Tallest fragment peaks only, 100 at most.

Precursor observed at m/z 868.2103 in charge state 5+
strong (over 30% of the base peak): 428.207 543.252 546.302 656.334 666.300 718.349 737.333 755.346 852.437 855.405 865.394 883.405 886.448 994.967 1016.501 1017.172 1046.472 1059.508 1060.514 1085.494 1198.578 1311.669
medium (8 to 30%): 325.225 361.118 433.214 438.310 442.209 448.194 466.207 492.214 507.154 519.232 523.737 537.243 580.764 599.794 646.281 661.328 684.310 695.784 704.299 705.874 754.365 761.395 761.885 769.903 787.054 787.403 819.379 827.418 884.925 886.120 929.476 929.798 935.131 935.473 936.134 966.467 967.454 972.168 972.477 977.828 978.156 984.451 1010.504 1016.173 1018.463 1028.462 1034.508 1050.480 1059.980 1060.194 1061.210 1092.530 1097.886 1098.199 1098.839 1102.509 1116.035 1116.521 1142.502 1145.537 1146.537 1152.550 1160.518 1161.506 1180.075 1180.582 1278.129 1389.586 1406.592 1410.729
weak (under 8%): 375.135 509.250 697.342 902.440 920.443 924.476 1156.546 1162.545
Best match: EGAAHAFAQYNMDQFTPVKIEGYDDQVLITEHGDLGNSR
Assignment confidence: confident
Close rivals: none in contention
Modifications: none
Molecular formula: C189H282N52O64S
Mass error: +0.5 ppm
Protein: F-actin-capping protein subunit alpha-1 (Capza1, P47753)
Residues: 48-86
Neutral mass: 4336.015 Da
Stretches of unproven order: E1-H5, P17-V18, G36-R39
Fragment annotation: internal PVK = 325.225, internal NMD = 361.118, internal MDQ = 375.135, y(8)^2+ = 428.207, y(4) = 433.214, internal PVKI = 438.310, b(9)^2+ = 442.209, b(5)-H2O = 448.194, b(5) = 466.207, a(6) = 509.250, b(6)-H2O = 519.232, b(10)^2+ = 523.737, b(6) = 537.243, y(10)^2+ = 543.252, y(5) = 546.302, b(11)^2+ = 580.764, y(11)^2+ = 599.794, b(12)^2+ = 646.281, y(12)^2+ = 656.334, y(6) = 661.328, b(7)-H2O = 666.300, b(7) = 684.310, y(13)^2+ = 705.874, y(7) = 718.349, b(8)-H2O = 737.333, b(8) = 755.346, y(14)-NH3^2+ = 761.395, y(14)^2+ = 769.903, y(21)^3+ = 787.054, y(15)^2+ = 827.418, y(23)^3+ = 852.437, y(8) = 855.405, b(9)-H2O = 865.394, b(9) = 883.405, y(16)^2+ = 884.925, y(24)^3+ = 886.120, y(24)^3+ isotope = 886.448, y(25)^3+ = 935.131, y(25)^3+ isotope = 935.473, y(17)^2+ = 966.467, y(26)^3+ = 977.828, y(26)^3+ isotope = 978.156, y(9) = 984.451, y(18)^2+ = 994.967, y(27)^3+ = 1016.173, y(27)^3+ isotope = 1016.501, b(10)-H2O = 1028.462, b(10) = 1046.472, y(19)-H2O^2+ = 1050.480, y(19)^2+ = 1059.508, y(10) = 1085.494, y(20)^2+ = 1116.035, b(11)-H2O = 1142.502, b(11) = 1160.518, y(21)^2+ = 1180.075, y(11)-H2O = 1180.582, y(11) = 1198.578, y(23)^2+ = 1278.129, y(12) = 1311.669, b(13) = 1406.592, y(13) = 1410.729

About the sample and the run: This sample is of Mus musculus origin. The protein sample was treated with trypsin for digestion. Tandem mass spectra were obtained on Orbitrap Exploris 480 by means of HCD fragmentation.